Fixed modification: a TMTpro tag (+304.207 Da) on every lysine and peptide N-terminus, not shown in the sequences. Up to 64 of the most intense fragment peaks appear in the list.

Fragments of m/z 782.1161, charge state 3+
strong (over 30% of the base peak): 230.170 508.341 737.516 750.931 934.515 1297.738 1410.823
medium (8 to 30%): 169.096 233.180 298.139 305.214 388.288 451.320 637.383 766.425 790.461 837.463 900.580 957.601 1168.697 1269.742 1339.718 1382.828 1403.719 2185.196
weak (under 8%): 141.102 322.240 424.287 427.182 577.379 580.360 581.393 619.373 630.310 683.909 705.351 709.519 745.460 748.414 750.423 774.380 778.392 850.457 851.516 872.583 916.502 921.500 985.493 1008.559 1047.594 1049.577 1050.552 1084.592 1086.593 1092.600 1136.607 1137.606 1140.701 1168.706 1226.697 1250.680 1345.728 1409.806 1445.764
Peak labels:
451.320  y1
508.341  y2
637.383  y3
766.425  y4
837.463  y5
934.515  y6
1047.594  y7
737.516  b1
900.580  b2
957.601  b3
1168.697  b5
1297.738  b6
1410.823  b7
619.373  y3-18
748.414  y4-18
916.502  y6-18
709.519  a1
872.583  a2
1140.701  a5
1269.742  a6
1382.828  a7
141.102  internal-PA-28
169.096  internal-PA
298.139  internal-PAE
427.182  internal-PAEE
305.214  cleaved tag
Peptide matches:
1. KYGPNELPAEEGK: confident, 99%
Mods: only the fixed ones | Formula: C87[13C]21H173N19[15N]6O31 | Theoretical neutral mass: 2343.3256 Da | Precursor mass error: +0.4 ppm | Explained intensity: 65% | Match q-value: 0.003 | Species: Mus musculus | Observed mass: 2343.326 Da | Specificity: one end was not made by the enzyme

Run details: The sample was obtained from Mus musculus. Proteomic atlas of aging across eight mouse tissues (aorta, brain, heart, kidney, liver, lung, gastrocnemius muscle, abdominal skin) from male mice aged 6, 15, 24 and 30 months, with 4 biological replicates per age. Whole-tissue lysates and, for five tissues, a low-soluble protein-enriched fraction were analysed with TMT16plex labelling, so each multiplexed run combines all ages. Sample conditions: strain: C57BL/6J; genotype: wild type; mixed in run: ages 6, 15, 24 and 30 months. The proteins had been digested by trypsin. Spectrometer: Orbitrap Fusion Lumos.